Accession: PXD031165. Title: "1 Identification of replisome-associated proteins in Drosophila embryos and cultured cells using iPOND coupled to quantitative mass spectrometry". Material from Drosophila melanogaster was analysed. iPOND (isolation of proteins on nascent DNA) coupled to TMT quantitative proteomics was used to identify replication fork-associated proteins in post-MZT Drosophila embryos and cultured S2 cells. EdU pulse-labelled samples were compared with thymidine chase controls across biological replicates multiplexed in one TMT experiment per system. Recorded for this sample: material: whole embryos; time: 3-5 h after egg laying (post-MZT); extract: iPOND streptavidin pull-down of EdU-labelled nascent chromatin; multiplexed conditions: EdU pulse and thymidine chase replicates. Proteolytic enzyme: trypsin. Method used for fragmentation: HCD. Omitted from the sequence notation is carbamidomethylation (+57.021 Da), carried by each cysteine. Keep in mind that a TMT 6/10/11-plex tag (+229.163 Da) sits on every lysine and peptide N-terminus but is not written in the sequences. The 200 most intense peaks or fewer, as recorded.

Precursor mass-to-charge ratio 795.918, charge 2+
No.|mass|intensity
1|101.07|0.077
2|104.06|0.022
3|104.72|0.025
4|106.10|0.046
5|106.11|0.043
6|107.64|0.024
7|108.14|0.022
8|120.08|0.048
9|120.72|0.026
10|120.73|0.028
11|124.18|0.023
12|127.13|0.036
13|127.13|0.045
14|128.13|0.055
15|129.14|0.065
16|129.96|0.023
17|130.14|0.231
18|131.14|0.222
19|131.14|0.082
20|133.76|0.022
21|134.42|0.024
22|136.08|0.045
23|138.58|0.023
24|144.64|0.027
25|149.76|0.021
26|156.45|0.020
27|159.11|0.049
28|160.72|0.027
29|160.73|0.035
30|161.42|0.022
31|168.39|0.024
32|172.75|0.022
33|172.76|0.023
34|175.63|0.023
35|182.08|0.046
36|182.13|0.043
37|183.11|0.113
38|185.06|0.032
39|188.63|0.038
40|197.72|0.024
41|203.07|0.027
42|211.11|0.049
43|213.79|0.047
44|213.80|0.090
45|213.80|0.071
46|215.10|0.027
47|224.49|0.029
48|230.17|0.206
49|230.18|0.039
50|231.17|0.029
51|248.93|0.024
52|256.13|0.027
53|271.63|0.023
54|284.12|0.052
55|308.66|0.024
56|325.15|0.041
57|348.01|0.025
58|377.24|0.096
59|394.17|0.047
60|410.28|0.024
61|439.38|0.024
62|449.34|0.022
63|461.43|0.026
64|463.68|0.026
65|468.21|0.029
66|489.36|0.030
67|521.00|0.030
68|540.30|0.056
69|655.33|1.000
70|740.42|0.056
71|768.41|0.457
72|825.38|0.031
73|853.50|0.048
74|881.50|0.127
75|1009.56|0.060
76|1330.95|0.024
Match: FYDLIQVDSVY - 99%
Monoisotopic mass: 1589.8180 Da | Backbone bonds with an ion: 7 of 10 | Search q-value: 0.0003 | From protein: Replication protein A 70 kDa DNA-binding subunit (RPA1, Q24492) | Position in protein: 227-237 | Measured neutral mass: 1589.821 Da | Termini: one end was not made by the enzyme | Order not shown by the fragments: V7-V10
Ions assigned:
y1 182.08
b1 377.24
b2 540.30
b3 655.33
b4 768.41
b5 881.50
b6 1009.56
a4 740.42
a5 853.50
int DS-H2O 185.06
int DS 203.07
int VD 215.10
Imm-Q 101.07
Imm-F 120.08
Imm-Y 136.08
intact tag 230.17
reporter ion 127.13
reporter ion 127.13
reporter ion 128.13
reporter ion 129.14
reporter ion 130.14
reporter ion 131.14
reporter ion 131.14
intact tag iso1 231.17